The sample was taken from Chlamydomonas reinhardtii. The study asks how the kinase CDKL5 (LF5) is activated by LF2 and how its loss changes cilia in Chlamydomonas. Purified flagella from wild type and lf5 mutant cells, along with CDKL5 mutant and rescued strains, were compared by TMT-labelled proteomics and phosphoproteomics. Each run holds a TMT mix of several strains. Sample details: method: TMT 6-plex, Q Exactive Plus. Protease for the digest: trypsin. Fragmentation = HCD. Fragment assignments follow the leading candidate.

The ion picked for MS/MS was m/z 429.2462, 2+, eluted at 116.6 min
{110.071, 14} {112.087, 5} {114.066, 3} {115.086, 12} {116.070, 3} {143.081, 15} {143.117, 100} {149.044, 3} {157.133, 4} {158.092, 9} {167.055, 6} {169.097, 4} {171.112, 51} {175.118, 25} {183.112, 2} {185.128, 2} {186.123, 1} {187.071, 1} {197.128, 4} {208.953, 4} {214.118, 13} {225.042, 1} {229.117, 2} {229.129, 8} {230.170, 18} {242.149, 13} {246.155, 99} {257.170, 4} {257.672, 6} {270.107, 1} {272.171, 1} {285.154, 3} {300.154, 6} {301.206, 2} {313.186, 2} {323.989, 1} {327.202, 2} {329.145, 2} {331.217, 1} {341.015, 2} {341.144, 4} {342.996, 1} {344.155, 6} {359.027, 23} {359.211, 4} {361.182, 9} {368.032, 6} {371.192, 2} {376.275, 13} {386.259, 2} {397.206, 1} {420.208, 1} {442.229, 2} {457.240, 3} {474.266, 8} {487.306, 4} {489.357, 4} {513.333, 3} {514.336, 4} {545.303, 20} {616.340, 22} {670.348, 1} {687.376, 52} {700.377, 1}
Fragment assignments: 175.12 is y1, 246.16 is y2, 361.18 is y3, 474.27 is y4, 545.30 is y5, 616.34 is y6, 687.38 is y7, 171.11 is b2, 242.15 is b3, 313.19 is b4, 158.09 is y1-NH3, 229.13 is y2-NH3, 344.16 is y3-NH3, 457.24 is y4-NH3, 670.35 is y7-NH3, 143.12 is a2, 115.09 is int AA-CO, 143.08 is int AA, 157.13 is int AL-CO, 185.13 is int AL, 187.07 is int DA, 214.12 is int AAA, 229.12 is int LD, 300.15 is int ALD, 327.20 is int AAAL, 371.19 is int AALD, 112.09 is imm. R-NH3
Potential peptides:
#1 AVAAALDAR (99%)
Mods: none; Formula: C36H64N12O12; Calculated monoisotopic mass: 856.4767 Da; Precursor error: +1.4 ppm; Matched intensity: 76%; Cleavages seen: 7 of 8; Protein match: Coiled-coil flagellar protein (MBO2, Q8S4W6); Protein positions: 858-866; Observed mass: 856.478 Da